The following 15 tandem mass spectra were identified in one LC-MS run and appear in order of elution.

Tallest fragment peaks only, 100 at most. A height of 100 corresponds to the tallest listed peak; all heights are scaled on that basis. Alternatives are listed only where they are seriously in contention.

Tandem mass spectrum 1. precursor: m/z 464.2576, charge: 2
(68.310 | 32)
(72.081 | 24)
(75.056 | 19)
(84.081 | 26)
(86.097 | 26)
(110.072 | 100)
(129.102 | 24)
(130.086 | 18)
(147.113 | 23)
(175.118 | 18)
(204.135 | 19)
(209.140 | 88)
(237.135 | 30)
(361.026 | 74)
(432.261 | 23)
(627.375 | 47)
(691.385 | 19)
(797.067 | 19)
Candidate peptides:
#1 HVAM[+15.9949]VGLGK - probable, 90%
Bond coverage: 3 of 8
Peak assignments: 110.072 (imm H), 209.140 (a2), 237.135 (b2), 86.097 (imm L/I), 84.081 (imm K-NH3), 129.102 (y1-H2O), 72.081 (imm V), 147.113 (y1), 432.261 (precursor-CH4SO++), 691.385 (y7), 204.135 (y2), 130.086 (y1-NH3)

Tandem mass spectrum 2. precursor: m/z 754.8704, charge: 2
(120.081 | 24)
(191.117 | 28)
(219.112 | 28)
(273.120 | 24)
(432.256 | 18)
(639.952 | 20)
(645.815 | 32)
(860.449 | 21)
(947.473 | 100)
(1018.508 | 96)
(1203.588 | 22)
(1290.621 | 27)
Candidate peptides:
#1 FASGQASAEEVKER - probable, 90%
Bond coverage: 6 of 13
Peak assignments: 947.473 (y8), 1018.508 (y9), 645.815 (y12++), 191.117 (a2), 219.112 (b2), 1290.621 (y12), 120.081 (imm F), 273.120 (SGQ internal), 1203.588 (y11), 860.449 (y7), 432.256 (y3)

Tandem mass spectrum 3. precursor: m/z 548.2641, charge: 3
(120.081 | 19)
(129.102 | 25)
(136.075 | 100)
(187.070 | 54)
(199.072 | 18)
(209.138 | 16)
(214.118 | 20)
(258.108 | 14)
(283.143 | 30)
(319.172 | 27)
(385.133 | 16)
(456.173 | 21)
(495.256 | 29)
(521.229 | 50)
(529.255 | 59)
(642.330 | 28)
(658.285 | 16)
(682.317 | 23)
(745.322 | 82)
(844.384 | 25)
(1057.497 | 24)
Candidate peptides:
#1 QSGEAIGGVVSHSDGSR - probable, 90%
Bond coverage: 6 of 16
Peak assignments: 745.322 (y7), 529.255 (y11++), 187.070 (GE internal), 521.229 (y5), 319.172 (y3), 844.384 (y8), 1057.497 (y11), 682.317 (b8-H2O), 456.173 (b5-NH3), 214.118 (GGV internal), 199.072 (b2-NH3), 658.285 (y6), 385.133 (b4-NH3), 258.108 (GEA internal)

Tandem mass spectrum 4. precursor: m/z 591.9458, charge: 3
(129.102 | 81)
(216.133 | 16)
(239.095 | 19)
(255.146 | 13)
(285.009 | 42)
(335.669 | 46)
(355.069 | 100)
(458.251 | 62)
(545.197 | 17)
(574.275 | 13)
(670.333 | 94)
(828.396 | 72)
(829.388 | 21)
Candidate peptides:
#1 SKPDM[+15.9949]NASVSAPDWPR - probable, 90%
Bond coverage: 4 of 15
Peak assignments: 670.333 (y5), 828.396 (y7), 458.251 (y3), 335.669 (y5++), 216.133 (b2), 255.146 (y2-NH3)

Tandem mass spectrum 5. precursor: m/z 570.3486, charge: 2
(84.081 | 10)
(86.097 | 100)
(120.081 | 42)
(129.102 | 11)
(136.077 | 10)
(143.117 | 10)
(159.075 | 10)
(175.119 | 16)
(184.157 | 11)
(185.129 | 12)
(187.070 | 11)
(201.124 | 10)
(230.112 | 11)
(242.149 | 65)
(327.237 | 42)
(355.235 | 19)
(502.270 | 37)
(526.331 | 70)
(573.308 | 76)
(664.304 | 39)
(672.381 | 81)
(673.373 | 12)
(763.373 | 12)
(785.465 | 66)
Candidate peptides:
#1 LAGLLVAGGAAAR - secure, 99%
Bond coverage: 7 of 12
Peak assignments: 86.097 (imm L/I), 672.381 (y8), 573.308 (y7), 785.465 (y9), 242.149 (b3), 327.237 (a4), 502.270 (y6), 355.235 (b4), 175.119 (y1), 185.129 (b2)

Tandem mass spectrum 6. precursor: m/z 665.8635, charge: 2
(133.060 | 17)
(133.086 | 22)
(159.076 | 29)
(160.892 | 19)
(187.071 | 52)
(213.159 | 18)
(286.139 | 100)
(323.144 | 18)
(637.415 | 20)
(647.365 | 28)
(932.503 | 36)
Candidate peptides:
#1 GEVLDAVVTSVNK - probable, 90%
Bond coverage: 4 of 12
Peak assignments: 286.139 (b3), 187.071 (b2), 932.503 (y9), 159.076 (a2), 647.365 (y6), 213.159 (VL internal)

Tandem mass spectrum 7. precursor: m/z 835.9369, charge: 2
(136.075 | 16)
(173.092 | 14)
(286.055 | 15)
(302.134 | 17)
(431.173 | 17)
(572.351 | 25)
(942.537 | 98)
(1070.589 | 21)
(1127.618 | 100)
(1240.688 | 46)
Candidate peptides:
#1 TAEELGQGEAIAVNLR - probable, 90%
Bond coverage: 7 of 15
Peak assignments: 1127.618 (y11), 942.537 (y9), 1240.688 (y12), 572.351 (y5), 1070.589 (y10), 431.173 (b4), 302.134 (b3), 173.092 (b2)

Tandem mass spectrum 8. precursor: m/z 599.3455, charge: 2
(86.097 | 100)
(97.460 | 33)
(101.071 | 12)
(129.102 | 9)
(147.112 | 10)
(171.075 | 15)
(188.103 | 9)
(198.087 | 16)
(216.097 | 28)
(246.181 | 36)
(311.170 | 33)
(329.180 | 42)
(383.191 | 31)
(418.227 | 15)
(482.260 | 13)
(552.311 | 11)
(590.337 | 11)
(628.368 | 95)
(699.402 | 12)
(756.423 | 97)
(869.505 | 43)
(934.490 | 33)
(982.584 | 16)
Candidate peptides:
#1 QSLLGAPLGDVK - secure, 99%
Bond coverage: 8 of 11
Peak assignments: 86.097 (imm L/I), 756.423 (y8), 628.368 (y6), 869.505 (y9), 329.180 (b3), 246.181 (y2), 311.170 (b3-H2O), 934.490 (b10-H2O), 383.191 (PLGD internal), 216.097 (b2), 198.087 (b2-H2O), 982.584 (y10), 418.227 (y4), 482.260 (b5-NH3), 699.402 (y7), 101.071 (a1), 552.311 (b6-H2O), 590.337 (precursor-H2O++), 147.112 (y1), 129.102 (y1-H2O), 188.103 (a2)

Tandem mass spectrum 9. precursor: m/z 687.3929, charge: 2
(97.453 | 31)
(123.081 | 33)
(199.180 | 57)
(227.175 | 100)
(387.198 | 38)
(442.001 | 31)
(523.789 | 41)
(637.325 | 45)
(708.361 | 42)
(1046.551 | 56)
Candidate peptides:
#1 LLTPQLAAVYER - probable, 90%
Bond coverage: 4 of 11
Peak assignments: 227.175 (b2), 199.180 (a2), 1046.551 (y9), 637.325 (y5), 708.361 (y6), 523.789 (y9++)

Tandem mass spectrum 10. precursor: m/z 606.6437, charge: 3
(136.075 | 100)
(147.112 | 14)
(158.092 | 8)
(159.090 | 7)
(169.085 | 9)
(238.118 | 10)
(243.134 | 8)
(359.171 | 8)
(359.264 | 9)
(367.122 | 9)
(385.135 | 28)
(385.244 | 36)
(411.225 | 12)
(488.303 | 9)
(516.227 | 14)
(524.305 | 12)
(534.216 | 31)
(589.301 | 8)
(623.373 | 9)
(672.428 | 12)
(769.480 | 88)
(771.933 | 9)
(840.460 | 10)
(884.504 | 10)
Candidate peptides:
#1 EDTGLPSAYDPAIELVK - probable, 90%
Bond coverage: 7 of 16
Peak assignments: 136.075 (imm Y), 769.480 (y7), 385.244 (y7++), 534.216 (PSAYD internal), 385.135 (b4-H2O), 147.112 (y1), 516.227 (b5), 524.305 (PAIEL internal), 411.225 (PAIE internal), 672.428 (y6), 884.504 (y8), 359.264 (y3), 623.373 (PAIELV internal), 488.303 (y4), 243.134 (IE internal)

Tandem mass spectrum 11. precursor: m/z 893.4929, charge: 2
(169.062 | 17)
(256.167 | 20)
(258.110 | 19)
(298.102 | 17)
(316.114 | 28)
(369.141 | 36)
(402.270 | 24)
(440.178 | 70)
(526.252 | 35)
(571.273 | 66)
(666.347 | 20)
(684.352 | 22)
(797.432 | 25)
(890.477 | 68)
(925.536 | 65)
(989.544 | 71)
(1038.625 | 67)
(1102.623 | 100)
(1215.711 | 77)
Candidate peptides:
#1 EGEAALLLVQNM[+15.9949]VALAK - probable, 90%
Bond coverage: 6 of 16
Peak assignments: 1102.623 (y10), 1215.711 (y11), 989.544 (y9), 440.178 (b5-H2O), 890.477 (y8), 1038.625 (y10-CH4SO), 571.273 (b6), 369.141 (b4-H2O), 316.114 (b3), 797.432 (b8), 402.270 (y4), 684.352 (b7), 256.167 (AAL internal), 666.347 (b7-H2O), 258.110 (GEA internal), 298.102 (b3-H2O), 169.062 (b2-H2O)

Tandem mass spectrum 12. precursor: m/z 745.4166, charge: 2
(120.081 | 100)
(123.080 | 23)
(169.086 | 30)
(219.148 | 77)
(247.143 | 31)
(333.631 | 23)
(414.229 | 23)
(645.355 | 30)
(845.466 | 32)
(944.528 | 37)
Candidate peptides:
#1 VFEGLVSLNVVDAK - probable, 90%
Bond coverage: 4 of 13
Peak assignments: 120.081 (imm F), 219.148 (a2), 944.528 (y9), 845.466 (b8), 247.143 (b2), 645.355 (b6), 414.229 (y4-H2O)

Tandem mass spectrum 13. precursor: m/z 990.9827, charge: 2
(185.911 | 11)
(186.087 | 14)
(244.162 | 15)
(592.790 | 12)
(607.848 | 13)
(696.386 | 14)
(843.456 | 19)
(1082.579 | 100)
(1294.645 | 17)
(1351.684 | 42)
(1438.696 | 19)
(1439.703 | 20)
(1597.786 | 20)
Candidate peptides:
#1 NAAGASASGPDPAAFGVAFFR - probable, 90%
Bond coverage: 7 of 20
Peak assignments: 1082.579 (y10), 1351.684 (y13), 1439.703 (y14 isotope), 843.456 (y7), 1438.696 (y14), 1294.645 (y12), 186.087 (b2), 696.386 (y6)

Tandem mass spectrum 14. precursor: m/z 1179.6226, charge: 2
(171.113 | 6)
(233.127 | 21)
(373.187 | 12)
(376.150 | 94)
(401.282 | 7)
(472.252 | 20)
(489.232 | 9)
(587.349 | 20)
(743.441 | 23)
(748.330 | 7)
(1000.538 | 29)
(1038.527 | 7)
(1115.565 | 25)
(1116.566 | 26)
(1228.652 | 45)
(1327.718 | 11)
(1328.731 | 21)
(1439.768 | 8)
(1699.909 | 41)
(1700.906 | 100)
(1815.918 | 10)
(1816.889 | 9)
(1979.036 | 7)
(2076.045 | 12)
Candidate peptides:
#1 GILPYDPFQVLDQEGVGELIR - probable, 90%
Bond coverage: 9 of 20
Peak assignments: 376.150 (PYD internal), 1228.652 (y11), 1699.909 (y15), 1000.538 (y9), 1116.566 (y10 isotope), 1115.565 (y10), 743.441 (y7), 472.252 (PFQV internal), 587.349 (y5), 373.187 (PFQ internal), 1327.718 (y12), 489.232 (LPYD internal), 748.330 (PYDPFQ internal), 401.282 (y3), 171.113 (b2)

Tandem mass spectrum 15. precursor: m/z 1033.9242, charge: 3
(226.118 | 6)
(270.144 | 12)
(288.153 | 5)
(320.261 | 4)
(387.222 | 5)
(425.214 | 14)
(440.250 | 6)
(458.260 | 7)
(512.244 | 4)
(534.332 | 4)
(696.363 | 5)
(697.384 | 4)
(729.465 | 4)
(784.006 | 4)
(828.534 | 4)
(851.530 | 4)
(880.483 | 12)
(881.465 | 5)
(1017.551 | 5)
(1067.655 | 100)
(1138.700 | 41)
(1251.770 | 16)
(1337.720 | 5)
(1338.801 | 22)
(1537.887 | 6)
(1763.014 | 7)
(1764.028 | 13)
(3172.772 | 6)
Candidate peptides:
#1 SSIVAPAASALGAGLAPQAQSLAPAAVLSQLLR - probable, 90%
Bond coverage: 12 of 32
Peak assignments: 1067.655 (y10), 1138.700 (y11), 1338.801 (y13), 1251.770 (y12), 425.214 (PQAQ internal), 1764.028 (y17 isotope), 270.144 (b3-H2O), 458.260 (b5), 1763.014 (y17), 440.250 (b5-H2O), 226.118 (PQ internal), 1537.887 (y15), 387.222 (b4), 288.153 (b3), 1337.720 (b16), 534.332 (y10++), 512.244 (PQAQS internal), 697.384 (b8), 729.465 (y6), 828.534 (y7)

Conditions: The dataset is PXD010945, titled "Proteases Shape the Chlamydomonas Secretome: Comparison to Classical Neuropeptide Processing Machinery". Biological source: Chlamydomonas reinhardtii. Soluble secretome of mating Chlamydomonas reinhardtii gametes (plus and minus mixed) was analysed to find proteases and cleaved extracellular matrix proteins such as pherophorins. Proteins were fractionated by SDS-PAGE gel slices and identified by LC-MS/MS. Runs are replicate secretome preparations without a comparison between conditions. Sample details: material: soluble secretome of mating gametes; extract: SDS-PAGE gel slice, tryptic digest. enzyme=trypsin. The data come from Orbitrap Fusion.